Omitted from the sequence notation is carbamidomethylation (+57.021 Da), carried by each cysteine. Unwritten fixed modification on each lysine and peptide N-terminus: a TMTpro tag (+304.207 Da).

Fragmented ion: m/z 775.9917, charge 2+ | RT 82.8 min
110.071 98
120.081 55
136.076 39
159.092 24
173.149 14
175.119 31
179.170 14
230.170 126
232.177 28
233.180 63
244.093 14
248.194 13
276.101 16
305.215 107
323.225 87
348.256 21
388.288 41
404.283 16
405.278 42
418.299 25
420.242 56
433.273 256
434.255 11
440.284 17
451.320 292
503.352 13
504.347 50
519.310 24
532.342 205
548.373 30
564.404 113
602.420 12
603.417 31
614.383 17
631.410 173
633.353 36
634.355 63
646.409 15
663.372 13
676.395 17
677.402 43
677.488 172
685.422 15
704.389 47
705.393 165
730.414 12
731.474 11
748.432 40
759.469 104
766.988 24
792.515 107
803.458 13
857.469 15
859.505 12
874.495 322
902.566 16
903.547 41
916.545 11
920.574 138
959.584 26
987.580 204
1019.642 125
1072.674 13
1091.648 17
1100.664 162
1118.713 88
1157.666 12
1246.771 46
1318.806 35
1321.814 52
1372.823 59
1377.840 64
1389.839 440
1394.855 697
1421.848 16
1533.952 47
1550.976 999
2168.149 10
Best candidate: QVVQDLLK - 99%
Formula: C58[13C]14H125N13[15N]4O19 | Calculated mass: 1549.9689 Da | Share of listed intensity explained: 57% | Cleavages seen: 7 of 7 | Protein match: Oxysterol-binding protein-related protein 1 (Osbpl1a, Q8K4M9) | Position in protein: 62-69 | Taxon: Rattus norvegicus | Precursor neutral mass: 1549.969 Da | Order not shown by the fragments: none
Matched peaks: int. QD 244.09; cleaved tag 305.22; a1 405.28; b1 433.27; y1 451.32; a2 504.35; b2 532.34; y2 564.40; a3 603.42; b3-NH3 614.38; b3 631.41; y3 677.49; a4 731.47; b4 759.47; parent-H2O++ 766.99; y4 792.52; b5-NH3 857.47; b5 874.50; y5-H2O 902.57; y5-NH3 903.55; y5 920.57; a6 959.58; b6 987.58; y6 1019.64; a7 1072.67; b7 1100.66; y7 1118.71; parent 1550.98

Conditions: Sample from Rattus norvegicus. The sample: material: hippocampus; time: young adult (8 weeks old at start); tmt mix: ethanol gavage and water gavage rats; fraction: 9. Digestion enzyme: trypsin. Spectra from Q Exactive HF.